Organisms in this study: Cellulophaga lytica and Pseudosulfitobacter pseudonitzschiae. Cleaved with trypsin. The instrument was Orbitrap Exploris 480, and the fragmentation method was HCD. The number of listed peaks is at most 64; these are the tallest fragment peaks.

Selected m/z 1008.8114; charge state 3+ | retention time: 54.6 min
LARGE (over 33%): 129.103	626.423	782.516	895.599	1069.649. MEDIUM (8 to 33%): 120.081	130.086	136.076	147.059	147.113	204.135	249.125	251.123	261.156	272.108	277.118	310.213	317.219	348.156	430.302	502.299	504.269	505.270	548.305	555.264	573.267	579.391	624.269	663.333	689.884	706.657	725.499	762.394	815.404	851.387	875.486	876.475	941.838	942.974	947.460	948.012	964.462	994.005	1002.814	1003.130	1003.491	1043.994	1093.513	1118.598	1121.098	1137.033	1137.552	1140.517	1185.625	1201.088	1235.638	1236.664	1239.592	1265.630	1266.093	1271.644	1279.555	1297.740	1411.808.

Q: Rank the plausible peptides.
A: EFAFEKWSDFDEDLFDKIVDSSLNK, probability 99%

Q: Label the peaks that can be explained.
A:
120.081  imm. F
129.103  y1-H2O
130.086  y1-NH3
147.113  y1
249.125  a2
261.156  y2
277.118  b2
348.156  b3
502.299  y9^2
548.305  y5
624.269  b5
663.333  y6
689.884  y12^2
762.394  y7
875.486  y8
942.974  y16^2
1002.814  prec-H2O^3
1003.130  prec-NH3^3
1043.994  y18^2
1118.598  y10
1137.033  y19^2
1140.517  b9
1201.088  y20^2

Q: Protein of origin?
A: rRNA (Guanine-N(2)-)-methyltransferase (Celly_0234, F0RH31, Cellulophaga lytica), residues 234 to 258.

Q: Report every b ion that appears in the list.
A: b2, b3, b5 and b9.

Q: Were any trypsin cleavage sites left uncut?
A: 2; cleavage was missed after K6 and K17.

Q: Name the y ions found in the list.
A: y1, y2, y5, y6, y7, y8, y9, y10, y12, y16, y18, y19 and y20.